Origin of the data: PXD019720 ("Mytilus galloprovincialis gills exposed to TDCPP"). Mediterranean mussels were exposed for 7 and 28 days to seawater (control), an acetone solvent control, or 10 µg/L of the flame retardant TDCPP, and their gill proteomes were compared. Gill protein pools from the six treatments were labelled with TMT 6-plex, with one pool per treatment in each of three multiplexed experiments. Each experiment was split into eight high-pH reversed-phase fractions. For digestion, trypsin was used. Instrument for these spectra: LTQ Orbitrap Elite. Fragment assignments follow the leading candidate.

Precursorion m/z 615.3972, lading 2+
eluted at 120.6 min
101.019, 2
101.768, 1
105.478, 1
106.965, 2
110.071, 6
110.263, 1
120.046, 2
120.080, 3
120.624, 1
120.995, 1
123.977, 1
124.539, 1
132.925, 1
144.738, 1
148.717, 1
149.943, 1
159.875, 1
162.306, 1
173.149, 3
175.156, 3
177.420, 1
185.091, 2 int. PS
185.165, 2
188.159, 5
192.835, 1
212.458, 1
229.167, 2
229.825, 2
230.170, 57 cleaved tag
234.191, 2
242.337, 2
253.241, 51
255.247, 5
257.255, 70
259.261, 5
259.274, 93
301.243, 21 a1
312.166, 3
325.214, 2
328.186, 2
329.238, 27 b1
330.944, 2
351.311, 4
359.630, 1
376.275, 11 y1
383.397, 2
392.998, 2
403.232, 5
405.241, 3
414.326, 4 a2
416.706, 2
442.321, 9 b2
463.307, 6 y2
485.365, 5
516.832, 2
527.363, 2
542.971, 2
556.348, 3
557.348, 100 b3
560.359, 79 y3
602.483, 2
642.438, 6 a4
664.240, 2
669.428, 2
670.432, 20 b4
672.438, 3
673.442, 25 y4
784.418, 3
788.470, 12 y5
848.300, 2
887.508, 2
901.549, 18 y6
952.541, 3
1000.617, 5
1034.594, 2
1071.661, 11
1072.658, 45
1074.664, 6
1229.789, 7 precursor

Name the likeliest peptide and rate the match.
(+229.16)-VIDIPSK(+229.16)
Confidence in the match: near certain